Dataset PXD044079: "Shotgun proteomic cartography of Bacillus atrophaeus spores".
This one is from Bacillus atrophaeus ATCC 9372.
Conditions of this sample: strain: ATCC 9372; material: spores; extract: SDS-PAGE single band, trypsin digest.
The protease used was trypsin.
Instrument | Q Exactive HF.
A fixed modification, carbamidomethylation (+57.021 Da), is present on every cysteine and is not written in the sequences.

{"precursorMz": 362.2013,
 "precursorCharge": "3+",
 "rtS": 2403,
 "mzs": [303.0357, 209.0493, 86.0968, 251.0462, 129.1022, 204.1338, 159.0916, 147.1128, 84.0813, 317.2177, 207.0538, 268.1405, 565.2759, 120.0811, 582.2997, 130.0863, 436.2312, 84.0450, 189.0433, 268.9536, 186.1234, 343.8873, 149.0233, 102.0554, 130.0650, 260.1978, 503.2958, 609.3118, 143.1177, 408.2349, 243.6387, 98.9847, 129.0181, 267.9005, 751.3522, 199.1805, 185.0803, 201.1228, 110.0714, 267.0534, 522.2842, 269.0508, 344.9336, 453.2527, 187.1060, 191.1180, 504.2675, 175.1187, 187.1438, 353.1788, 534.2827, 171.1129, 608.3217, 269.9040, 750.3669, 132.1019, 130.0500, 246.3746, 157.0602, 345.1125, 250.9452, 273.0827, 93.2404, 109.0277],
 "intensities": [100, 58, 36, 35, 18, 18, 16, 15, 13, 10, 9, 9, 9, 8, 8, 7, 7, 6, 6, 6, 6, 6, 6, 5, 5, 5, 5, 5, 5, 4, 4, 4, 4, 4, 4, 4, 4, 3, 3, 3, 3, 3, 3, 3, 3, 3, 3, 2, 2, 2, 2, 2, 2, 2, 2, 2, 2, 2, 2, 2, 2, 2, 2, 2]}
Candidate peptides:
1. QRPAEWLGK, 0.99
Modified residues: none
Chemical formula: C49H77N15O13
Error: -0.4 ppm
Cleavages seen: 5 of 8
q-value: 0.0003
From protein: Cardiolipin synthase (BATR1942_16555, A0ABM5M1Y3)
Location: 385-393
Precursor neutral mass: 1083.582 Da
Order not shown by the fragments: Q1-A4
Labelled peaks:
  84.0450 immonium E-H2O
  84.0813 immonium K-NH3
  86.0968 immonium L/I
  102.0554 immonium E
  129.1022 y1-H2O
  130.0863 y1-NH3
  147.1128 y1
  159.0916 immonium W
  186.1234 y2-H2O
  187.1060 y2-NH3
  204.1338 y2
  243.6387 y4-NH3++
  268.1405 b2-NH3
  317.2177 y3
  436.2312 b4-NH3
  453.2527 b4
  503.2958 y4
  565.2759 b5-NH3
  582.2997 b5
  750.3669 b6-H2O
  751.3522 b6-NH3